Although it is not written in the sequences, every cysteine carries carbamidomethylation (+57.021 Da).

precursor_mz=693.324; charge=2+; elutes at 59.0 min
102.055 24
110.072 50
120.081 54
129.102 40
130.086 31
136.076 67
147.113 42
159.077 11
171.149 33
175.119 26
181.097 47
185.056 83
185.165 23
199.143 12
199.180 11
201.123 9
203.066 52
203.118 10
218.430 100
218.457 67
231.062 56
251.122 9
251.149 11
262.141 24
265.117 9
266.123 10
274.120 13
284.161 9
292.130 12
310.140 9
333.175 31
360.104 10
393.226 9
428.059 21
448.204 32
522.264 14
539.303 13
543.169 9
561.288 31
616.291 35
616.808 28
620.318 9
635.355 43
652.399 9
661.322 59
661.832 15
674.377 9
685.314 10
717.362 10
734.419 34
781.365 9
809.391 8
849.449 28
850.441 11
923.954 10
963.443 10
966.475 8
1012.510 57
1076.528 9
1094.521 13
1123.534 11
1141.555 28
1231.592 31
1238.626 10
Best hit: M(+15.99)PEYDVIEFAR
How sure: 0.99
PTMs: oxidation on M1; Formula: C62H92N14O20S; Share of listed intensity explained: 32%; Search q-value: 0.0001; From protein: Ryanodine receptor (RyR, Q24498); Protein positions: 3656-3666; Species: Drosophila melanogaster; Observed mass: 1384.633 Da; Order taken from the database: F9-A10
Identified fragments: {"imm. E": 102.055, "imm. F": 120.081, "imm. Y": 136.076, "y1": 175.119, "b2-CH4SO": 181.097, "b3-CH4SO": 310.140, "y3": 393.226, "y4": 522.264, "y5": 635.355, "p-CH4SO 2+": 661.322, "y6": 734.419, "y7": 849.449, "y8": 1012.510, "y9-H2O": 1123.534, "y9": 1141.555, "y10": 1238.626}
Looks chimeric with: DDETCLIHQEYLLDADK [z=3] - y1 147.113, b2 231.062, y2 262.141, y3 333.175, b3 360.104, y4 448.204, y5 561.288, y6 674.377, y8 966.475, y10 1231.592

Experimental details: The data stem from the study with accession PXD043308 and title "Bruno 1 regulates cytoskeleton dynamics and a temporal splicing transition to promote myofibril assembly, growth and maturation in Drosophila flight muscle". Sample source (organism): Drosophila melanogaster. Conditions of this sample: material: flight muscle. Proteins were cut into peptides with trypsin. Acquisition: HCD on Q Exactive HF.